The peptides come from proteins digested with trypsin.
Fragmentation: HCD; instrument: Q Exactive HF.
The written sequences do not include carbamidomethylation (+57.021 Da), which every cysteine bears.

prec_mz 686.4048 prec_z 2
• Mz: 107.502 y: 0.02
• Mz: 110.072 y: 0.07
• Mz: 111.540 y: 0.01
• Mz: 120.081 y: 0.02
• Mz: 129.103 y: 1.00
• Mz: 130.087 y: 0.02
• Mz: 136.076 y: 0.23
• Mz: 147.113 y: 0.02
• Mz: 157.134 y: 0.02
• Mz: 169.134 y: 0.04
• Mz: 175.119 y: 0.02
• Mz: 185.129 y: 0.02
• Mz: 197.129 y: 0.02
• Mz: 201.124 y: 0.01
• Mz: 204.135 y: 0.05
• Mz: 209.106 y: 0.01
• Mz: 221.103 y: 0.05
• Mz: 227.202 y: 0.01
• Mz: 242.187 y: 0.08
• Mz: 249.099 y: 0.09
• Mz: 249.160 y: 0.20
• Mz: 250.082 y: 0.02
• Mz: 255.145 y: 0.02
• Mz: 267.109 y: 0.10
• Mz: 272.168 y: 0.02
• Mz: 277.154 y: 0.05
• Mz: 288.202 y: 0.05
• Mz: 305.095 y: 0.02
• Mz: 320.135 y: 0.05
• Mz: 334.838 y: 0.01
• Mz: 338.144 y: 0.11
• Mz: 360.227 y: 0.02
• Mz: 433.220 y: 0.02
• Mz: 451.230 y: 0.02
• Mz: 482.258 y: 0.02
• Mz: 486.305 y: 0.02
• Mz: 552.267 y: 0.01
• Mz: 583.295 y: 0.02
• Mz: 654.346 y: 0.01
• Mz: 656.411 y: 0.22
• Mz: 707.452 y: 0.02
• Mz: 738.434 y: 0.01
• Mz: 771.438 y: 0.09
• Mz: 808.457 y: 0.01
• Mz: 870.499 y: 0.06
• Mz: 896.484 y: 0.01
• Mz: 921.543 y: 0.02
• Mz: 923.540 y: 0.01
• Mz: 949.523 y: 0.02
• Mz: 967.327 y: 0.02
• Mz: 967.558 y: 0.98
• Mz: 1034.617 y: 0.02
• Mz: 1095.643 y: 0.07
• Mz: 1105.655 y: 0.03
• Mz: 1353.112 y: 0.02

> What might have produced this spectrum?
1. YLKPVDGITLPR (confidence 0.99)

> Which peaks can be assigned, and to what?
y1 = 175.119; y2 = 272.168; y4 = 486.305; y6 = 656.411; y7 = 771.438; y8 = 870.499; y9 = 967.558; y10 = 1095.643; b2 = 277.154; y2-NH3 = 255.145; a2 = 249.160; internal-PV-CO = 169.134; internal-PV = 197.129; internal-LK = 242.187; internal-PVDGI = 482.258; Imm-Y = 136.076

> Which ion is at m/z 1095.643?
m/z 1095.643 is y10: the last 10 residues (KPVDGITLPR), charge 1+.

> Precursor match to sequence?
Theoretical m/z = 686.4034, thus error = +2.1 ppm.

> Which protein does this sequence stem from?
nitric oxide dioxygenase (SMACR_05696, A0A8S8ZP45), residues 173 to 184.